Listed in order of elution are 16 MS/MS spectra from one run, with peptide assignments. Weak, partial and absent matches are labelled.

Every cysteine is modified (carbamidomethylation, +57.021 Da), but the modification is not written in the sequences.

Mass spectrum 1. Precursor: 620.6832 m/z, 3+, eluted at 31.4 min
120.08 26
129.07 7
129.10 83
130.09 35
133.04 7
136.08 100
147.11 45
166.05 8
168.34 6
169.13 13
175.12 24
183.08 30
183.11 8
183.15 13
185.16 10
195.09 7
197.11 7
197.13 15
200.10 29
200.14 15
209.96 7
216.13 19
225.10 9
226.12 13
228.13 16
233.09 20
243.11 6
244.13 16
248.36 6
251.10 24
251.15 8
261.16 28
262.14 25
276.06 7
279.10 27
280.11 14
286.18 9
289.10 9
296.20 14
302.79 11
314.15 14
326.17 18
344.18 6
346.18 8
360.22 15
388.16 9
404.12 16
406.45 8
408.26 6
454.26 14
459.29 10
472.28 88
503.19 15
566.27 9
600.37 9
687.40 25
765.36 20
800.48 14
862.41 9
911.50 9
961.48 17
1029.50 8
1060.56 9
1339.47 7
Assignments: 147.11 (y1 +K) | 262.14 (y2 +D) | 472.28 (y4 +PI) | 600.37 (y5 +K) | 687.40 (y6 +S) | 800.48 (y7 +I) | 200.10 (b2 +AQ) | 314.15 (b3 +N) | 765.36 (b7) | 862.41 (b8 +P) | 961.48 (b9 +V) | 1060.56 (b10 +V) | 129.10 (y1-H2O) | 130.09 (y1-NH3) | 244.13 (y2-H2O) | 454.26 (y4-H2O) | 183.08 (b2-NH3) | 296.20 (internal PVV) | 326.17 (internal PID)
Match: AQNLNHSPVVISKPIDK
Probability correct: 99%
Modified residues: none
Matched intensity: 45%
From protein: Type VI secretion system tube protein Hcp (PMI0733, B4ET45)
Protein's organism: Proteus mirabilis
Order not shown by the fragments: A1-Q2, L4-S7, P14-I15

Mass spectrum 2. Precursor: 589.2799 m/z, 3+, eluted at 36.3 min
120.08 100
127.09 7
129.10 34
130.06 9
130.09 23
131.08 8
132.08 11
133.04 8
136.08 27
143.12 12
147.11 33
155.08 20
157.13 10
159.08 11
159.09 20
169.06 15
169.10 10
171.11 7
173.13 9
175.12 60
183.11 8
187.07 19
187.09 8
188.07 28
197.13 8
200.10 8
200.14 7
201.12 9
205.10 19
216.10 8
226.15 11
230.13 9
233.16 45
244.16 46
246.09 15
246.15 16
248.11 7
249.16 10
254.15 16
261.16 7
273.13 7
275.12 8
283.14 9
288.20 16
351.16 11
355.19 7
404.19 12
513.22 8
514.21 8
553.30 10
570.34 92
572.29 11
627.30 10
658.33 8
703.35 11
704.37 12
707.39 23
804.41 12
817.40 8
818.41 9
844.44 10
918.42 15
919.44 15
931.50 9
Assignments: 175.12 (y1 +R) | 288.20 (y2 +I) | 570.34 (y5 +PNA) | 707.39 (y6 +H) | 844.44 (y7 +H) | 187.07 (b2 +EG) | 553.30 (y5-NH3) | 169.06 (b2-H2O) | 159.08 (a2) | 283.14 (internal PNA) | 120.08 (imm(F))
Match: EGISAFSDDHHPNAIR
Probability correct: 90%
Modified residues: none
Matched intensity: 34%
From protein: Ribosomal RNA small subunit methyltransferase B (rsmB, B4F1L5)
Protein's organism: Proteus mirabilis
Order not shown by the fragments: E1-G2, I3-D9, P12-A14

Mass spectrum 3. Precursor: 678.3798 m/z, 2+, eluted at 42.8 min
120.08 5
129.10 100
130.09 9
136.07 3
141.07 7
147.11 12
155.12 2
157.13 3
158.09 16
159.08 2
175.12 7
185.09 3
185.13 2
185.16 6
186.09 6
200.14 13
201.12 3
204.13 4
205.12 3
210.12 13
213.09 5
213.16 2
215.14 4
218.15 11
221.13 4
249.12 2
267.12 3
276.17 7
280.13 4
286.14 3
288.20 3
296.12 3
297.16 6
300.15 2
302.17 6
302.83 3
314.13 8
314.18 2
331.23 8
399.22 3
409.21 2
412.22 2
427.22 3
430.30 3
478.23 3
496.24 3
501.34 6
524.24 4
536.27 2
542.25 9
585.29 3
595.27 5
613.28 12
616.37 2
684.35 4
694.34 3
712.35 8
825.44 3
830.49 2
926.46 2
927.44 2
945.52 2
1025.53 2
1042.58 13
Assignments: 147.11 (y1 +K) | 218.15 (y2 +A) | 331.23 (y3 +L) | 430.30 (y4 +V) | 501.34 (y5 +A) | 616.37 (y6 +D) | 830.49 (y8 +TL) | 945.52 (y9 +D) | 1042.58 (y10 +P) | 186.09 (b2 +NA) | 926.46 (b9) | 1025.53 (b10 +V) | 129.10 (y1-H2O) | 130.09 (y1-NH3) | 200.14 (y2-H2O) | 201.12 (y2-NH3) | 297.16 (b3-NH3) | 158.09 (a2) | 286.14 (internal DAV) | 296.12 (internal PDT-H2O) | 300.15 (internal LDA) | 314.13 (internal PDT) | 399.22 (internal LDAV) | 412.22 (internal AKPD) | 427.22 (internal PDTL) | 542.25 (internal PDTLD) | 613.28 (internal PDTLDA)
Match: NAKPDTLDAVLAK
Probability correct: 99%
Modified residues: none
Matched intensity: 64%
From protein: UDP-N-acetylglucosamine 1-carboxyvinyltransferase (murA, B4EXL1)
Protein's organism: Proteus mirabilis
Order not shown by the fragments: N1-A2, T6-L7

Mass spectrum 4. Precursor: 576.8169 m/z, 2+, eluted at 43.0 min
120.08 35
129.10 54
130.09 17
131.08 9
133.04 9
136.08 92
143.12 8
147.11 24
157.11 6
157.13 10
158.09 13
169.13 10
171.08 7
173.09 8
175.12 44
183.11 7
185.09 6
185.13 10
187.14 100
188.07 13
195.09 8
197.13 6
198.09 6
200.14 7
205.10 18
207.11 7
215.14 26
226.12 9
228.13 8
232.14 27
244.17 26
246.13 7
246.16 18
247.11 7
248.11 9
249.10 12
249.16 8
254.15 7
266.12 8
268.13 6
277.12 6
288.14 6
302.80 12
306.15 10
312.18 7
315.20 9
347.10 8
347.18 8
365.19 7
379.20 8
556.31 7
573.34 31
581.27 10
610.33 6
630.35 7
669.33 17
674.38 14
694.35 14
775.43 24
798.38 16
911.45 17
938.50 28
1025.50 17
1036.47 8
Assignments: 175.12 (y1 +R) | 573.34 (y5) | 674.38 (y6 +T) | 775.43 (y7 +T) | 938.50 (y8 +Y) | 215.14 (b2 +TL) | 157.11 (y1-H2O) | 158.09 (y1-NH3) | 556.31 (y5-NH3) | 197.13 (b2-H2O) | 187.14 (a2) | 136.08 (imm(Y))
Match: TLYTTPSTLR
Probability correct: 99%
Modified residues: none
Matched intensity: 39%
From protein: Urease operon transcriptional activator (ureR, Q02458)
Protein's organism: Proteus mirabilis
Order not shown by the fragments: T1-L2, P6-L9

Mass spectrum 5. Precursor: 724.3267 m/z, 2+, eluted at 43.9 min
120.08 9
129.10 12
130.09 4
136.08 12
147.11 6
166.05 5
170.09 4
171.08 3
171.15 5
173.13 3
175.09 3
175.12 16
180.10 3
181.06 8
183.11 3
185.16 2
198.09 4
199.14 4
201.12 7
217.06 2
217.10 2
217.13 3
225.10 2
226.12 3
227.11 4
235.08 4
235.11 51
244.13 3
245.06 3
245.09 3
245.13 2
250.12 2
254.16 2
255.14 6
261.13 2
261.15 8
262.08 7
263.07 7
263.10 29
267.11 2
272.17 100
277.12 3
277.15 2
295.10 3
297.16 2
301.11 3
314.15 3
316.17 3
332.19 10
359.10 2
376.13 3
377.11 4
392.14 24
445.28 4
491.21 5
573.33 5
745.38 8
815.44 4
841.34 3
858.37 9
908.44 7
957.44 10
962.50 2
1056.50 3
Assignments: 175.12 (y1 +R) | 272.17 (y2 +P) | 858.37 (y7) | 957.44 (y8 +V) | 1056.50 (y9 +V) | 263.10 (b2 +DF) | 392.14 (b3 +E) | 491.21 (b4 +V) | 254.16 (y2-H2O) | 255.14 (y2-NH3) | 841.34 (y7-NH3) | 245.09 (b2-H2O) | 235.11 (a2) | 171.15 (internal VV-CO) | 199.14 (internal VV) | 277.12 (internal FE) | 120.08 (imm(F))
Match: DFEVVNNENDPR
Probability correct: 99%
Modified residues: none
Matched intensity: 58%
From protein: NADP-dependent malic enzyme (maeB, B4EY66)
Protein's organism: Proteus mirabilis
Order not shown by the fragments: D1-F2, N6-D10
Another precursor seems to contribute: NM[+15.9949]NYYGDGAIANK (2+, m/z 723.82): 147.11 (y1) | 261.15 (y2) | 262.08 (b2) | 332.19 (y3) | 376.13 (b3) | 445.28 (y4) | 573.33 (y6) | 745.38 (y8) | 908.44 (y9)

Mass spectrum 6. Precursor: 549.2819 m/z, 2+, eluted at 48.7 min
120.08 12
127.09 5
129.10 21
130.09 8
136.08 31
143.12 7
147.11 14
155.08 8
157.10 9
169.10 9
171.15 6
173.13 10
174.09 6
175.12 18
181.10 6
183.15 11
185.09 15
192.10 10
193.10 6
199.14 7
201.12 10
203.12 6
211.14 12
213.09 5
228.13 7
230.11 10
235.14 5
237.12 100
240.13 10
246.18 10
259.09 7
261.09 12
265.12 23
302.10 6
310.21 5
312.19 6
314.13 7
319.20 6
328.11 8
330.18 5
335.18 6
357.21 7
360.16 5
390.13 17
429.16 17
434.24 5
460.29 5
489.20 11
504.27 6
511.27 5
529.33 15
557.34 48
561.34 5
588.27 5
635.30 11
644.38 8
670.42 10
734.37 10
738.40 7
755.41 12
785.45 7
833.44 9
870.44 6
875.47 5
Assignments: 147.11 (y1 +K) | 246.18 (y2 +V) | 504.27 (y4 +EE) | 635.30 (y5 +M) | 734.37 (y6 +V) | 833.44 (y7 +V) | 265.12 (b2 +TY) | 129.10 (y1-H2O) | 130.09 (y1-NH3) | 357.21 (y3-H2O) | 237.12 (a2) | 360.16 (internal VME) | 390.13 (internal MEE) | 489.20 (internal VMEE) | 136.08 (imm(Y))
Match: TYVVMEEVK
Probability correct: 99%
Modified residues: none
Matched intensity: 39%
From protein: Leucine-responsive regulatory protein (lrp, B4EV89)
Protein's organism: Proteus mirabilis
Order not shown by the fragments: T1-Y2

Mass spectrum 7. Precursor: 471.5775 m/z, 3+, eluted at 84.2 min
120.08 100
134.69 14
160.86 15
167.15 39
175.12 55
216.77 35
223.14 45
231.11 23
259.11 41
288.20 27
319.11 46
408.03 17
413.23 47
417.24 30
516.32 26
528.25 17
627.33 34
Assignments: 175.12 (y1 +R) | 288.20 (y2 +I) | 259.11 (b3 +SNG) | 231.11 (a3)
Match: SNGQHRM[+15.9949]AQVIR
Probability correct: 90%
Modified residues: oxidation on M7
Matched intensity: 24%
Order not shown by the fragments: S1-G3, Q4-V10

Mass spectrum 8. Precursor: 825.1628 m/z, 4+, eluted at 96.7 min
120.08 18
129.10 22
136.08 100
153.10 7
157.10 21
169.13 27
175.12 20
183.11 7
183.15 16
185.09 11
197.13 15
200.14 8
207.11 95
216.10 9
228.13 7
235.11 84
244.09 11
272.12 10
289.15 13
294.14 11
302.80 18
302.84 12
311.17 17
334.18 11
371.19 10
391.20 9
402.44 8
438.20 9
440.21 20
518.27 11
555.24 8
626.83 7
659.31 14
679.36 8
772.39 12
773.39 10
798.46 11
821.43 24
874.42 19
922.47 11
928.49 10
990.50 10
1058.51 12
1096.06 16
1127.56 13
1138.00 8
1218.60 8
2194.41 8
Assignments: 175.12 (y1 +R) | 518.27 (y4 +TNQ) | 235.11 (b2 +AY) | 334.18 (b3 +V) | 391.20 (b4 +G) | 207.11 (a2) | 129.10 (internal VG-CO) | 157.10 (internal VG) | 169.13 (internal PV-CO) | 197.13 (internal PV) | 216.10 (internal TN) | 228.13 (internal GGI) | 244.09 (internal NE) | 272.12 (internal GVD) | 311.17 (internal PVN) | 371.19 (internal VGVD) | 440.21 (internal PVNE) | 136.08 (imm(Y))
Match: AYVGVDPVNEPIPVRPTAHYTM[+15.9949]GGIETNQR
Probability correct: 60%

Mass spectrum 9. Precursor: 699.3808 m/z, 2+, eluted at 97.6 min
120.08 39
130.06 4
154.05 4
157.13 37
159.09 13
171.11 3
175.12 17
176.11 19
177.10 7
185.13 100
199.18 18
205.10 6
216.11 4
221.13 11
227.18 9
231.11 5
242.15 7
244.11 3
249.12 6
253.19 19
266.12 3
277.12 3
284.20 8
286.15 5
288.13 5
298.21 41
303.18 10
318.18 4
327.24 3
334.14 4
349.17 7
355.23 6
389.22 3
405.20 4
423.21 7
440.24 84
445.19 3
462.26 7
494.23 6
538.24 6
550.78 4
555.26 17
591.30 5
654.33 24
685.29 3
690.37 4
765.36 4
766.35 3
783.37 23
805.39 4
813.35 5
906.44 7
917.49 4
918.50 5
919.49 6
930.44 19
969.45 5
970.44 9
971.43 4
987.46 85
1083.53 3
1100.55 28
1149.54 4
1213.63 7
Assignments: 175.12 (y1 +R) | 303.18 (y2 +Q) | 440.24 (y3 +H) | 555.26 (y4 +D) | 654.33 (y5 +V) | 783.37 (y6 +E) | 930.44 (y7 +F) | 987.46 (y8 +G) | 494.23 (y8²⁺) | 1100.55 (y9 +L) | 550.78 (y9²⁺) | 1213.63 (y10 +L) | 185.13 (b2 +LA) | 298.21 (b3 +L) | 286.15 (y2-NH3) | 423.21 (y3-NH3) | 538.24 (y4-NH3) | 765.36 (y6-H2O) | 766.35 (y6-NH3) | 969.45 (y8-H2O) | 970.44 (y8-NH3) | 157.13 (a2) | 690.37 (p-H2O²⁺) | 171.11 (internal LG) | 177.10 (internal GF-CO) | 199.18 (internal LL-CO) | 205.10 (internal GF) | 227.18 (internal LL) | 266.12 (internal HQ) | 277.12 (internal FE) | 284.20 (internal LLG) | 318.18 (internal LGF) | 334.14 (internal GFE) | 355.23 (internal ALLG) | 120.08 (imm(F))
Match: LALLGFEVDHQR
Probability correct: 99%
Modified residues: none
Matched intensity: 79%
From protein: Acetate kinase (ackA, B4EZD9)
Protein's organism: Proteus mirabilis
Order not shown by the fragments: L1-A2
Another precursor seems to contribute: FTGWTDVELSDK (2+, m/z 699.33): 249.12 (b2) | 349.17 (y3) | 462.26 (y4) | 906.44 (y8) | 1149.54 (y10)

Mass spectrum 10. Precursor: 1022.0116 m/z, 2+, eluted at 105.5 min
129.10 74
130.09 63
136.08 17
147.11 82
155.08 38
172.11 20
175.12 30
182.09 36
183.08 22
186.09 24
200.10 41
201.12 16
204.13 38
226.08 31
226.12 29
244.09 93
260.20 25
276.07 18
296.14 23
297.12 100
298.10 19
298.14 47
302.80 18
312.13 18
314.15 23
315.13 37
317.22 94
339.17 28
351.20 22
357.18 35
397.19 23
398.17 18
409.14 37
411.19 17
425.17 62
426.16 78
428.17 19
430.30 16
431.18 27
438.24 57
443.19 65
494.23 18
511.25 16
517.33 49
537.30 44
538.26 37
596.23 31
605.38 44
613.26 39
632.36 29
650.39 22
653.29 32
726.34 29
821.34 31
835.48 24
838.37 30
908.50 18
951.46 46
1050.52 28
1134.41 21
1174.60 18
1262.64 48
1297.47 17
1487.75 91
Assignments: 147.11 (y1 +K) | 204.13 (y2 +G) | 351.20 (y3 +F) | 438.24 (y4 +S) | 537.30 (y5 +V) | 650.39 (y6 +I) | 835.48 (y8 +NA) | 1262.64 (y12) | 1487.75 (y15 +PGA) | 200.10 (b2 +QA) | 314.15 (b3 +N) | 443.19 (b4 +E) | 129.10 (y1-H2O) | 130.09 (y1-NH3) | 182.09 (b2-H2O) | 183.08 (b2-NH3) | 296.14 (b3-H2O) | 297.12 (b3-NH3) | 425.17 (b4-H2O) | 426.16 (b4-NH3) | 538.26 (b5-H2O) | 172.11 (a2) | 155.08 (internal PG) | 186.09 (internal AN) | 226.08 (internal NE-H2O) | 226.12 (internal PGA) | 244.09 (internal NE) | 315.13 (internal ANE) | 339.17 (internal NEL-H2O) | 357.18 (internal NEL) | 613.26 (internal PSQDNA)
Match: QANELPGAPSQDNAIVSFGK
Probability correct: 99%
Modified residues: none
Matched intensity: 61%
From protein: DNA-binding dual transcriptional regulator OmpR (ompR, B4EZJ3)
Protein's organism: Proteus mirabilis
Order not shown by the fragments: Q1-A2, P6-A8, P9-D12, N13-A14
Another precursor seems to contribute: DSIDCYNHEYIDSIGLK (2+, m/z 1021.46): 260.20 (y2) | 317.22 (y3) | 430.30 (y4) | 431.18 (b4) | 517.33 (y5) | 632.36 (y6) | 1134.41 (b9)

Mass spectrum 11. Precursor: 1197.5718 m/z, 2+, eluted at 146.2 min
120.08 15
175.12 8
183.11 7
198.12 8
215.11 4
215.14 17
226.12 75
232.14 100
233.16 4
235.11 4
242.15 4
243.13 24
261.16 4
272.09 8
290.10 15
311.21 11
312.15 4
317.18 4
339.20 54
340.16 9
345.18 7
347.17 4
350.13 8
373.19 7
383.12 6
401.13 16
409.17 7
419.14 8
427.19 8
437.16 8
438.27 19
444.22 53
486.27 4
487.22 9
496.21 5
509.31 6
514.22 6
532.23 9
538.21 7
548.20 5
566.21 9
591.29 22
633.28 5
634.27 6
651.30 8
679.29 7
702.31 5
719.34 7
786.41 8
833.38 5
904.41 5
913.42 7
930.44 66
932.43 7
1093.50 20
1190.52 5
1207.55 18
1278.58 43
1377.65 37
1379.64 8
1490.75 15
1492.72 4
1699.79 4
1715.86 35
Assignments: 175.12 (y1 +R) | 232.14 (y2 +G) | 347.17 (y3 +D) | 444.22 (y4 +P) | 591.29 (y5 +F) | 719.34 (y6 +Q) | 833.38 (y7 +N) | 930.44 (y8 +P) | 1093.50 (y9 +Y) | 1207.55 (y10 +N) | 1278.58 (y11 +A) | 1377.65 (y12 +V) | 1490.75 (y13 +I) | 1715.86 (y15 +PQ) | 243.13 (b2 +IE) | 532.23 (b5 +SSD) | 679.29 (b6 +F) | 904.41 (b8 +PQ) | 215.11 (y2-NH3) | 427.19 (y4-NH3) | 702.31 (y6-NH3) | 913.42 (y8-NH3) | 1190.52 (y10-NH3) | 312.15 (b3-H2O) | 514.22 (b5-H2O) | 215.14 (a2) | 651.30 (a6) | 198.12 (internal PQ-CO) | 226.12 (internal PQ) | 242.15 (internal QI) | 272.09 (internal SSD-H2O) | 290.10 (internal SSD) | 339.20 (internal PQI) | 340.16 (internal PNQ) | 350.13 (internal SDF) | 373.19 (internal FPQ) | 419.14 (internal ESSD) | 437.16 (internal SSDF) | 438.27 (internal PQIV) | 486.27 (internal FPQI) | 509.31 (internal PQIVA) | 120.08 (imm(F))
Match: IESSDFPQIVANYPNQFPDGR
Probability correct: 99%
Modified residues: none
Matched intensity: 84%
From protein: DNA-binding protein (PMI0154, B4EU92)
Protein's organism: Proteus mirabilis
Order not shown by the fragments: I1-E2, S3-D5, P7-Q8

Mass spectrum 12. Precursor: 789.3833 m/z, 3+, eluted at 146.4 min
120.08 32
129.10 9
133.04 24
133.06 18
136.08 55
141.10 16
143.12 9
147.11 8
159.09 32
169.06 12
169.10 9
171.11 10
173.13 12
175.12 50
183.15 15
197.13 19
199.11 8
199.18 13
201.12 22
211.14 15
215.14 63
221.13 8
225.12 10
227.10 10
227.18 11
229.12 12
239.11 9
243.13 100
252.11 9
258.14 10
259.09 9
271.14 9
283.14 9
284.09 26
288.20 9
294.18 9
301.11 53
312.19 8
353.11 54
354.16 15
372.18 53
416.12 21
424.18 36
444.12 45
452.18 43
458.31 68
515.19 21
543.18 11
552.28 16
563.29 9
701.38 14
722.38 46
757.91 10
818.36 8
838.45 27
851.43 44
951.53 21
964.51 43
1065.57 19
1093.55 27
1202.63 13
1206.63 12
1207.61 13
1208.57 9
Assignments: 175.12 (y1 +R) | 288.20 (y2 +L) | 458.31 (y4 +GI) | 701.38 (y6 +QD) | 838.45 (y7 +H) | 951.53 (y8 +L) | 1065.57 (y9 +N) | 1202.63 (y10 +H) | 169.06 (b2 +[-17.0265]-QG) | 284.09 (b3 +D) | 444.12 (b4 +C) | 543.18 (b5 +V) | 416.12 (a4) | 515.19 (a5) | 294.18 (internal PLT-H2O) | 301.11 (internal QDG) | 312.19 (internal PLT) | 563.29 (internal PLTHN) | 120.08 (imm(F)) | 133.04 (imm(C(cam))) | 136.08 (imm(Y))
Match: [-17.0265]-QGDCVFYPLTHNLHQDGILR
Probability correct: 99%
Modified residues: cyclisation to pyroglutamate on the N-terminus
Matched intensity: 37%
From protein: N5-carboxyaminoimidazole ribonucleotide synthase (purK, B4F1N0)
Protein's organism: Proteus mirabilis
Order not shown by the fragments: Q1-G2, F6-T10, Q15-D16, G17-I18

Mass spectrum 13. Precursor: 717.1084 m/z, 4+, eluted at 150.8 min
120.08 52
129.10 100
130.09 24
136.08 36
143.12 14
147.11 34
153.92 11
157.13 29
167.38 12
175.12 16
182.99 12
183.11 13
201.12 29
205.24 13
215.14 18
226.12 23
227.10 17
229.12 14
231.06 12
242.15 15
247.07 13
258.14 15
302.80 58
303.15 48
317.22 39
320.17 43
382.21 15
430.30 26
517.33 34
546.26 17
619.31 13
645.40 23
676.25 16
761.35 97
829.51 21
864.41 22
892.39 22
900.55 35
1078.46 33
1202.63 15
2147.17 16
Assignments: 147.11 (y1 +K) | 317.22 (y3 +GI) | 430.30 (y4 +I) | 517.33 (y5 +S) | 645.40 (y6 +Q) | 829.51 (y8 +IA) | 900.55 (y9 +A) | 320.17 (b2 +YR) | 761.35 (b6) | 892.39 (b7 +M) | 1078.46 (b9 +AD) | 129.10 (y1-H2O) | 130.09 (y1-NH3) | 303.15 (b2-NH3) | 864.41 (a7) | 183.11 (internal SI-H2O) | 201.12 (internal SI) | 227.10 (internal PE) | 229.12 (internal DL) | 231.06 (internal DD) | 242.15 (internal AVA) | 247.07 (internal DM) | 258.14 (internal SIG) | 136.08 (imm(Y))
Match: YRPETNMADLDDMDKAVAIAQSIGIK
Probability correct: 90%
Modified residues: none
Matched intensity: 69%
From protein: Lysine--tRNA ligase (lysS, B4F0M6)
Protein's organism: Proteus mirabilis
Order not shown by the fragments: Y1-R2, P3-N6, A8-D9, L10-V17, I19-A20, G24-I25

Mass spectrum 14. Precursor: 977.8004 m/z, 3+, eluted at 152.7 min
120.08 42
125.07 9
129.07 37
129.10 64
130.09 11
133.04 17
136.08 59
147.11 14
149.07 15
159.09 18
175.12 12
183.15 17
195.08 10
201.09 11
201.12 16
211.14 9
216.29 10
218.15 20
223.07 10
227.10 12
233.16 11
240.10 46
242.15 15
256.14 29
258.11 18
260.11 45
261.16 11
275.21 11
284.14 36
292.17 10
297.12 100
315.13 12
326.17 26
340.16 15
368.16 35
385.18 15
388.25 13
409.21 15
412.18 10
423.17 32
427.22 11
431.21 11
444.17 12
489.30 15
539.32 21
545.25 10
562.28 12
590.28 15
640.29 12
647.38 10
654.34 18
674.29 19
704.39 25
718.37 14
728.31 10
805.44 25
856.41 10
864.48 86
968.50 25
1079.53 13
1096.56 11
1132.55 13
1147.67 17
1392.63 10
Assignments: 147.11 (y1 +K) | 275.21 (y2 +K) | 539.32 (y4 +TY) | 654.34 (y5 +D) | 864.48 (y7 +PI) | 1147.67 (y10 +GIL) | 258.11 (b2 +EQ) | 315.13 (b3 +G) | 129.10 (y1-H2O) | 130.09 (y1-NH3) | 261.16 (y4-H2O²⁺) | 240.10 (b2-H2O) | 297.12 (b3-H2O) | 368.16 (b4-H2O) | 326.17 (internal PID) | 427.22 (internal PIDT) | 431.21 (internal PWF) | 444.17 (internal CPW) | 545.25 (internal PWFN) | 590.28 (internal PIDTY) | 674.29 (internal PWFNE) | 120.08 (imm(F)) | 133.04 (imm(C(cam))) | 136.08 (imm(Y)) | 159.09 (imm(W))
Match: EQGACPWFNETTYAEGILPIDTYKK
Probability correct: 90%
Modified residues: only the fixed ones
Matched intensity: 52%
From protein: Ribonucleoside-diphosphate reductase (nrdA, B4EZ31)
Protein's organism: Proteus mirabilis
Order not shown by the fragments: E1-Q2, A4-E15, G16-L18, P19-I20, T22-Y23

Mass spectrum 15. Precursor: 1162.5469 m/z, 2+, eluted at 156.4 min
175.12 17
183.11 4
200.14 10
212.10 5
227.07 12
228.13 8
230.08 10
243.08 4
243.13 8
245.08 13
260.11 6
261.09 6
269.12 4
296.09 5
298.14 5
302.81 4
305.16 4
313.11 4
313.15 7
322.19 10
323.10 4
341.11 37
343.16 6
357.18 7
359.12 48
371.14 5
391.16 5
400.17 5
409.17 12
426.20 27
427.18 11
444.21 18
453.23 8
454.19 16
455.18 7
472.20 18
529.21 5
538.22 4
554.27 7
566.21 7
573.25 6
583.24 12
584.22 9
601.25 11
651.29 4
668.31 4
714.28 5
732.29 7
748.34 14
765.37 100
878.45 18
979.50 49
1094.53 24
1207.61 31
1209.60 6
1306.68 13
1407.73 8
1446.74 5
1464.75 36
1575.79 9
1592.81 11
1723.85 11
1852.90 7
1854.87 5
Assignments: 175.12 (y1 +R) | 322.19 (y2 +F) | 453.23 (y3 +M) | 554.27 (y4 +T) | 668.31 (y5 +N) | 765.37 (y6 +P) | 878.45 (y7 +L) | 979.50 (y8 +T) | 1094.53 (y9 +D) | 1207.61 (y10 +L) | 1306.68 (y11 +V) | 1407.73 (y12 +T) | 1464.75 (y13 +G) | 1592.81 (y14 +Q) | 1723.85 (y15 +M) | 1852.90 (y16 +E) | 245.08 (b2 +ED) | 359.12 (b3 +N) | 472.20 (b4 +I) | 601.25 (b5 +E) | 732.29 (b6 +M) | 305.16 (y2-NH3) | 651.29 (y5-NH3) | 748.34 (y6-NH3) | 1446.74 (y13-H2O) | 1575.79 (y14-NH3) | 227.07 (b2-H2O) | 341.11 (b3-H2O) | 454.19 (b4-H2O) | 455.18 (b4-NH3) | 583.24 (b5-H2O) | 584.22 (b5-NH3) | 444.21 (a4) | 573.25 (a5) | 200.14 (internal NI-CO) | 212.10 (internal PN) | 228.13 (internal NI) | 230.08 (internal DN) | 243.08 (internal EM-H2O) | 243.13 (internal IE) | 260.11 (internal MQ) | 261.09 (internal EM) | 313.15 (internal PNT) | 343.16 (internal DNI) | 357.18 (internal NIE)
Match: EDNIEMQGTVLDTLPNTMFR
Probability correct: 99%
Modified residues: none
Matched intensity: 84%
From protein: Translation initiation factor IF-1 (infA, B4EV84)
Protein's organism: Proteus mirabilis
Order not shown by the fragments: E1-D2

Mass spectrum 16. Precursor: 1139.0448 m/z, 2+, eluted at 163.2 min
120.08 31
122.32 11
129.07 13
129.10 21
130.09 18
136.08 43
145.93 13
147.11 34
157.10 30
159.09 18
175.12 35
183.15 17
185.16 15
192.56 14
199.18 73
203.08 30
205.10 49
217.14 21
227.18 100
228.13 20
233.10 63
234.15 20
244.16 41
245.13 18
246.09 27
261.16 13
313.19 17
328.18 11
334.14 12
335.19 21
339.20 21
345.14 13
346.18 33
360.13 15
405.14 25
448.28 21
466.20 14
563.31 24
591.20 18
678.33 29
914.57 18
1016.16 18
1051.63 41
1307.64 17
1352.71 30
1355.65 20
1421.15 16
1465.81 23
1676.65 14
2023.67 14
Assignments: 147.11 (y1 +K) | 234.15 (y2 +S) | 335.19 (y3 +T) | 448.28 (y4 +L) | 563.31 (y5 +D) | 678.33 (y6 +D) | 1355.65 (y12) | 227.18 (b2 +IL) | 129.10 (y1-H2O) | 130.09 (y1-NH3) | 199.18 (a2) | 405.14 (internal MASD) | 120.08 (imm(F)) | 136.08 (imm(Y))
Match: ILMASDAGYGFICSIDDLTSK
Probability correct: 90%
Modified residues: only the fixed ones
Matched intensity: 37%
From protein: DNA topoisomerase 4 subunit A (parC, B4F2J2)
Protein's organism: Proteus mirabilis
Order not shown by the fragments: M3-Y9, G10-I15

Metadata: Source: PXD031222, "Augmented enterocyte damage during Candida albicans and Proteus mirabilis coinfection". Organisms in this study: Candida albicans and Proteus mirabilis HI4320. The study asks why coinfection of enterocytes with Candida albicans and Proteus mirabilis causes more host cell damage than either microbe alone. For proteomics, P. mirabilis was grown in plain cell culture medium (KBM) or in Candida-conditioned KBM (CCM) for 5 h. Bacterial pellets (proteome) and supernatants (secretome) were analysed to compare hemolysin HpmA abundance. The sample: strain: HI4320; medium: KBM cell culture medium; treatment: none (unconditioned medium); time: 5 h. The enzyme used for digestion was trypsin. The spectra were recorded on Q Exactive HF.